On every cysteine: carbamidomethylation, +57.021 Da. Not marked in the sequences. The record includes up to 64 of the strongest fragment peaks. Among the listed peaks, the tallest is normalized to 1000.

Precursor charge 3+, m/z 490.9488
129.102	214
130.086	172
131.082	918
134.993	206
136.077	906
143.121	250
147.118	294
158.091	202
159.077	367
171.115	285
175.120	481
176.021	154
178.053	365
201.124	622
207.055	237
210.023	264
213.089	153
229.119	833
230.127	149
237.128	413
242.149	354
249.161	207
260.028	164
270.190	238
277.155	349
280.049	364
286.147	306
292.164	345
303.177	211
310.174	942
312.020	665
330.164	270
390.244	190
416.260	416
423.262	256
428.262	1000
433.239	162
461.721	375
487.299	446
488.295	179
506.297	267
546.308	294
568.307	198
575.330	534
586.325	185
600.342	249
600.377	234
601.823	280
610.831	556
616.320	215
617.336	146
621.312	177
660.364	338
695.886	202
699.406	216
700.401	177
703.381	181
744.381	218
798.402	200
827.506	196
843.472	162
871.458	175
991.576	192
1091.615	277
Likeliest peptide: ASLLRDSQLALGAR 0.99
Molecular formula: C62H111N21O20
Precursor mass error: -4.7 ppm
Share of listed intensity explained: 22%
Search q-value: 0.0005
Protein match: Uncharacterized protein (CHLRE_06g259100v5, A0A2K3DMK6)
Protein's organism: Chlamydomonas reinhardtii
Residues whose order the peaks leave open: L4-Q8, G12-A13
Marked peaks: y1+ 175.12, y3+ 303.18, y4+ 416.26, y5+ 487.30, y6+ 600.38, y11++ 600.34, y13++ 700.40, b2+ 159.08, b8+ 871.46, y1-NH3+ 158.09, y3-NH3+ 286.15, a2+ 131.08, int ALG 242.15

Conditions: Origin (species): Chlamydomonas reinhardtii. Proteolysis: trypsin. Data acquired on maXis.